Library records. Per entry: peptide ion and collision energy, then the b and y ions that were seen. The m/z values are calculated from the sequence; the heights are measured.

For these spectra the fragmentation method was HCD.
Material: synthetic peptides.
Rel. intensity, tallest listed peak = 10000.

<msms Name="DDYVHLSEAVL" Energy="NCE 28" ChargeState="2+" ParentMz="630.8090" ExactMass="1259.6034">
<x>132.102 231.061 231.170 302.207 394.124 415.688 480.209 515.727 565.262 630.252 631.366 743.336 768.425 830.368 959.411 1030.448 1129.516</x>
<height>4463 591 1910 86 382 78 562 1274 47 1060 1348 2124 98 880 2805 10000 2162</height>
<ann>"y1" "b2" "y2" "y3" "b3" "b7(2+)" "b8(2+)" "b9(2+)" "b10(2+)" "b5" "y6" "b6" "y7" "b7" "b8" "b9" "b10"</ann>
</msms>

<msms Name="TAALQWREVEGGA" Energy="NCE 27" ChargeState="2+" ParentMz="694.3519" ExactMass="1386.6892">
<x>147.076 173.092 204.098 244.129 333.140 357.213 414.230 432.209 478.751 485.272 516.249 528.285 561.251 572.791 592.807 608.309 621.317 643.828 649.828 671.351 717.353 827.452 903.432 956.495 1031.490 1055.563 1144.575 1184.606 1215.612 1241.627 1298.649</x>
<height>2012 6060 2749 10000 2517 2800 96 506 1137 1323 715 896 113 666 1310 422 864 85 486 616 3354 1068 8457 1566 7881 5181 3198 3652 3369 581 105</height>
<ann>"y2" "b2" "y3" "b3" "y4" "b4" "b7(2+)" "y5" "b8(2+)" "b5" "y9(2+)" "b9(2+)" "y6" "y10(2+)" "b10(2+)" "y11(2+)" "b11(2+)" "y12(2+)" "b12(2+)" "b6" "y7" "b7" "y8" "b8" "y9" "b9" "y10" "b10" "y11" "b11" "b12"</ann>
</msms>

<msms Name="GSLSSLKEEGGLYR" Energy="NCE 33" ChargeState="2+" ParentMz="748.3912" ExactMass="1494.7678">
<x>145.061 175.119 258.145 338.182 345.177 432.209 451.266 476.248 508.288 532.790 545.293 565.309 576.306 619.822 673.388 676.364 694.352 719.880 802.430 823.394 931.473 951.489 988.495 1045.516 1064.573 1151.605 1158.600 1238.638 1321.663 1351.722</x>
<height>481 2163 971 681 1155 610 201 1996 474 750 577 3933 1775 4102 180 2139 4519 948 980 9814 580 10000 132 178 3699 3958 281 4387 187 274</height>
<ann>"b2" "y1" "b3" "y2" "b4" "b5" "y3" "y8(2+)" "y4" "y9(2+)" "b6" "y5" "y10(2+)" "y11(2+)" "b7" "y12(2+)" "y6" "y13(2+)" "b8" "y7" "b9" "y8" "b10" "b11" "y9" "y10" "b12" "y11" "b13" "y12"</ann>
</msms>

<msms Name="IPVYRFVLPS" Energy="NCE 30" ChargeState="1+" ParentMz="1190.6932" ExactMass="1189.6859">
<x>211.144 310.213 473.276 629.377 718.425 776.445 875.514 881.488 980.556 988.598 1077.609 1085.651</x>
<height>1118 1531 978 7554 1292 2664 4333 1177 878 10000 682 3662</height>
<ann>"b2" "b3" "b4" "b5" "y6" "b6" "b7" "y7" "y8" "b8" "y9" "b9"</ann>
</msms>

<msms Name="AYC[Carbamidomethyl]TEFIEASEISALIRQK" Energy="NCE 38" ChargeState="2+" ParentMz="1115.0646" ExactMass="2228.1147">
<x>235.108 395.138 431.272 496.186 544.357 625.229 657.441 728.478 772.297 815.510 928.594 1057.636 1144.668 1215.706 1344.748 1457.832 1604.901 1834.991</x>
<height>2964 2983 1565 349 1354 1079 1115 1450 419 3813 3335 1931 5957 7354 10000 4319 2292 337</height>
<ann>"b2" "b3" "y3" "b4" "y4" "b5" "y5" "y6" "b6" "y7" "y8" "y9" "y10" "y11" "y12" "y13" "y14" "y16"</ann>
</msms>

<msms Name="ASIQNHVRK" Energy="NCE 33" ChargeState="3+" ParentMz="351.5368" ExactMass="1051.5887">
<x>147.113 159.076 270.174 303.214 391.225 402.282 447.767 491.283 539.341 653.384 781.443</x>
<height>2742 1556 1266 2477 1302 3176 1343 1196 4927 10000 9111</height>
<ann>"y1" "b2" "y4(2+)" "y2" "y6(2+)" "y3" "y7(2+)" "y8(2+)" "y4" "y5" "y6"</ann>
</msms>

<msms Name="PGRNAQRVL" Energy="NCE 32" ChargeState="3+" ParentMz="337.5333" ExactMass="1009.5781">
<x>132.102 155.081 156.095 213.116 231.170 248.635 311.183 312.664 387.271 390.715 425.226 428.759 440.249 457.270 496.263 515.330 586.367 624.321 700.410</x>
<height>616 299 107 147 196 135 228 200 833 572 473 341 278 10000 172 1194 994 225 1476</height>
<ann>"y1" "b2" "b3(2+)" "b4(2+)" "y2" "b5(2+)" "b3" "b6(2+)" "y3" "b7(2+)" "b4" "y7(2+)" "b8(2+)" "y8(2+)" "b5" "y4" "y5" "b6" "y6"</ann>
</msms>

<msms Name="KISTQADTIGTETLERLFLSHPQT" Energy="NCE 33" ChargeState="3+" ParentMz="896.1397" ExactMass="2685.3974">
<x>120.066 242.186 248.124 329.218 345.177 482.236 682.352 744.389 864.949 921.491 972.015 1059.576 1065.047 1103.092 1129.077 1171.621 1223.116</x>
<height>600 994 587 513 10000 540 616 642 979 651 1102 714 1168 1665 785 2725 1295</height>
<ann>"y1" "b2" "y2" "b3" "y3" "y4" "y6" "b7" "y15(2+)" "y16(2+)" "y17(2+)" "b19(2+)" "y19(2+)" "b20(2+)" "y20(2+)" "b21(2+)" "y22(2+)"</ann>
</msms>

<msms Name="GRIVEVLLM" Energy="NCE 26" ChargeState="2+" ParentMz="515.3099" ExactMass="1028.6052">
<x>150.058 263.142 327.214 327.700 376.226 384.242 426.282 440.784 555.325 654.393 767.477 880.561</x>
<height>2822 2908 28 354 193 1823 133 499 376 2939 10000 4392</height>
<ann>"y1" "y2" "b3" "b6(2+)" "y3" "b7(2+)" "b4" "b8(2+)" "b5" "b6" "b7" "b8"</ann>
</msms>

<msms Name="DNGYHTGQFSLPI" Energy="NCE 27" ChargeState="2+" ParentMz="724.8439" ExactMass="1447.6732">
<x>132.102 229.155 342.239 510.712 554.228 587.221 688.269 745.290 873.349 1020.417 1107.449 1220.533</x>
<height>114 10000 339 59 165 202 189 91 283 401 573 2500</height>
<ann>"y1" "y2" "y3" "b9(2+)" "b10(2+)" "b5" "b6" "b7" "b8" "b9" "b10" "b11"</ann>
</msms>